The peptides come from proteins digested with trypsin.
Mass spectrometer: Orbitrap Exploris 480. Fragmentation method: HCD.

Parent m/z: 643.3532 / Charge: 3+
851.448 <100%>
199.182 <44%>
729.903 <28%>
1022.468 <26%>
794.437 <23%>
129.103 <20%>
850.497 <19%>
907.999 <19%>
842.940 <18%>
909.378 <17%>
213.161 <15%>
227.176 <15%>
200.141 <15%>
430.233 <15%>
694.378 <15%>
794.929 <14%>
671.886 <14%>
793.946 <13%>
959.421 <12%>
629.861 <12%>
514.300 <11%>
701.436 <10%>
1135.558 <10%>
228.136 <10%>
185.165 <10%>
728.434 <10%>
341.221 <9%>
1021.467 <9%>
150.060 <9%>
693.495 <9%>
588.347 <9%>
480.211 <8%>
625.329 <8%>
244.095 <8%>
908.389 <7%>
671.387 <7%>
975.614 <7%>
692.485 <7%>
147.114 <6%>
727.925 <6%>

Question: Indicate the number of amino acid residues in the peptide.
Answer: The peptide has 17 residues.

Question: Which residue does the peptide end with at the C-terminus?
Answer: That is lysine (K).

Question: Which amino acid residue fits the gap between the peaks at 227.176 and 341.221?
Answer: The spacing comes out at 114.045. That corresponds to asparagine (N), residue mass 114.043.

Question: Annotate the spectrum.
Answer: 147.114 [y1]; 588.347 [y5]; 701.436 [y6]; 629.861 [y11++]; 694.378 [y12++]; 729.903 [y13++]; 794.437 [y14++]; 851.448 [y15++]; 907.999 [y16++]; 227.176 [b2]; 341.221 [b3]; 129.103 [y1-H2O]; 842.940 [y15-NH3++]; 199.182 [a2]; 185.165 [internal-IV-CO]; 200.141 [internal-IN-CO]; 213.161 [internal-IV]; 228.136 [internal-IN]; 244.095 [internal-NE]

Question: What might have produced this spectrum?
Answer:
  IINEAETEAQKIVERGK (high, 90%)

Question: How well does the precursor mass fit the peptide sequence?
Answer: The m/z calculates to 643.3531, so the error is +0.2 ppm.

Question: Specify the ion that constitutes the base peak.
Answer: The signal at m/z 851.448 corresponds to y15++, namely the last 15 residues (NEAETEAQKIVERGK), charge 2+.